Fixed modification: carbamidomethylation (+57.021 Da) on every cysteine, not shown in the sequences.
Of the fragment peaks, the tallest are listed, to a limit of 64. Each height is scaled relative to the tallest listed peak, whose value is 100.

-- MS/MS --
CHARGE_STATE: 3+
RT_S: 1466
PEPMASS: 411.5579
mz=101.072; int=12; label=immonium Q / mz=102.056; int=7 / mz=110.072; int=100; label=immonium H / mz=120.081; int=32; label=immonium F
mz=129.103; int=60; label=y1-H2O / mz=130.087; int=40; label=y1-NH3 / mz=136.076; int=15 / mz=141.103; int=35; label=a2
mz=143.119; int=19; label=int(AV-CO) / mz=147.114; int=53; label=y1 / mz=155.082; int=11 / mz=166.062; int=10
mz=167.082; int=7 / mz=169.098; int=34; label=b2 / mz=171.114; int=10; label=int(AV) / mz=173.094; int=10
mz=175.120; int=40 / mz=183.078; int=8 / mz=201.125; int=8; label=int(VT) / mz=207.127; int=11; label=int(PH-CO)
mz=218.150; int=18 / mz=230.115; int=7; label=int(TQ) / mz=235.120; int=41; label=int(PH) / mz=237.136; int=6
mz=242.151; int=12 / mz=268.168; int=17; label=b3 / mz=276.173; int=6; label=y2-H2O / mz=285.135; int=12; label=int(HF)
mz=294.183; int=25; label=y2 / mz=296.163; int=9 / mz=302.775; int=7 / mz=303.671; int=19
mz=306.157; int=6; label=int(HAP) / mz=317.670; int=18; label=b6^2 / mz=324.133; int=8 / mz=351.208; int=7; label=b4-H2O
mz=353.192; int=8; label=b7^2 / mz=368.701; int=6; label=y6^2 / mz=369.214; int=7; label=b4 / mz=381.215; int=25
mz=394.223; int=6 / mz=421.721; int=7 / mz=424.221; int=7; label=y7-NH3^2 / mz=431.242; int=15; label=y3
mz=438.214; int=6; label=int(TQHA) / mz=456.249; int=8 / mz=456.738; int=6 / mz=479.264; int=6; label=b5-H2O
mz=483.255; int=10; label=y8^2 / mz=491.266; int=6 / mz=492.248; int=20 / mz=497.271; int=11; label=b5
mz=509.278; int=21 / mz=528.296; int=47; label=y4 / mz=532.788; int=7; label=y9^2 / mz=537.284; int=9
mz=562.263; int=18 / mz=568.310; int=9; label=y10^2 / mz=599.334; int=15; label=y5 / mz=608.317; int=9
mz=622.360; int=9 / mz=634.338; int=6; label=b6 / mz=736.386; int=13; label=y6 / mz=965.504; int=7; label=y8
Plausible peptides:
1) PAVTQHAPHFK, probability 0.99
Mods: none; Chemical formula: C57H85N17O14; Calculated mass: 1231.6462 Da; Backbone bonds with an ion: 10 of 10; Protein: Thioredoxin-dependent peroxide reductase, mitochondrial (Prdx3, Q9Z0V6); Species: Rattus norvegicus; Specificity: one end was not made by the enzyme; Stretches of unproven order: none

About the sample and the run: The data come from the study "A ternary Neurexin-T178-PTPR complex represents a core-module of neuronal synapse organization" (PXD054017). The study's record names Mus musculus and Rattus norvegicus. Brain or neuron membrane fractions solubilized in CL-91, affinity-purified, run briefly on SDS-PAGE, lanes cut in two sections, in-gel trypsin digest; nanoLC C18, acetic acid/acetonitrile gradient, Orbitrap Elite (CID top10) or Q Exactive HF-X (HCD top25), positive mode. Enzymatic digestion was performed using trypsin. Precursor fragmentation: HCD.